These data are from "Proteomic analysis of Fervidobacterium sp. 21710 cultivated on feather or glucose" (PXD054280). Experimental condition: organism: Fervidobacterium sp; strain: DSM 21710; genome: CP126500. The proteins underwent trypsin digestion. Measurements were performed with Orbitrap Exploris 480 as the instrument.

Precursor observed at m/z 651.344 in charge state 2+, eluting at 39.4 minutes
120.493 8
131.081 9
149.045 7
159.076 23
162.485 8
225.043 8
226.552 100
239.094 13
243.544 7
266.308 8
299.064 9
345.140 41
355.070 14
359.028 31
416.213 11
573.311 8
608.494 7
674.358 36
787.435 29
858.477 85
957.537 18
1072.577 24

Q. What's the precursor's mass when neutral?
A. 1300.673 Da, which is the difference m/z − 1.00728 multiplied by 2.

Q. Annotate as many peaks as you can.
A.
a2	131.081
b2	159.076
b4	345.140
y6	573.311
y7	674.358
y8	787.435
y9	858.477
y10	957.537
y11	1072.577

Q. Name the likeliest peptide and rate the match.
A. {"TGADVALTNGGGIR": 0.99}